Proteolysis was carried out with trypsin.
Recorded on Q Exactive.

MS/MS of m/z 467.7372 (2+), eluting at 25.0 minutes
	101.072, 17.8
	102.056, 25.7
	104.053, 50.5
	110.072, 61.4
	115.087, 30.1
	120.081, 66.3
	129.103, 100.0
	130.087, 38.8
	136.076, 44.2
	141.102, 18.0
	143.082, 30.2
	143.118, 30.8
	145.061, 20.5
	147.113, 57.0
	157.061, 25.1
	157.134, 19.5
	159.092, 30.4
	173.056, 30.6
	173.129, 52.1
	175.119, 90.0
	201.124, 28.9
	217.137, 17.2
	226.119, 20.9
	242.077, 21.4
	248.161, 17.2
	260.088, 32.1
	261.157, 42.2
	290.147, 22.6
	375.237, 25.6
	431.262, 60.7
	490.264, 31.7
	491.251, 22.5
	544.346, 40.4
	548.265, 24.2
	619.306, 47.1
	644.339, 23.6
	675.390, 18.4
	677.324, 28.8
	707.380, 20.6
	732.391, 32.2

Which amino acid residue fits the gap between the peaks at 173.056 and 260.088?
That is a gap of 87.032, so it matches serine (S) (residue mass 87.032).

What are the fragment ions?
147.11 y1 +K | 261.16 y2 +N | 431.26 y4 +GL | 544.35 y5 +I | 675.39 y6 +M | 173.06 b2 +DG | 260.09 b3 +S | 129.10 y1-H2O | 130.09 y1-NH3 | 242.08 b3-H2O | 145.06 a2 | 104.05 M immonium

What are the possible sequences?
DGSMIGLNK [almost certain, 99%]

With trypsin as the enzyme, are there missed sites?
No missed cleavages.

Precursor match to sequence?
The calculated m/z is 467.7368, so the error is +0.9 ppm.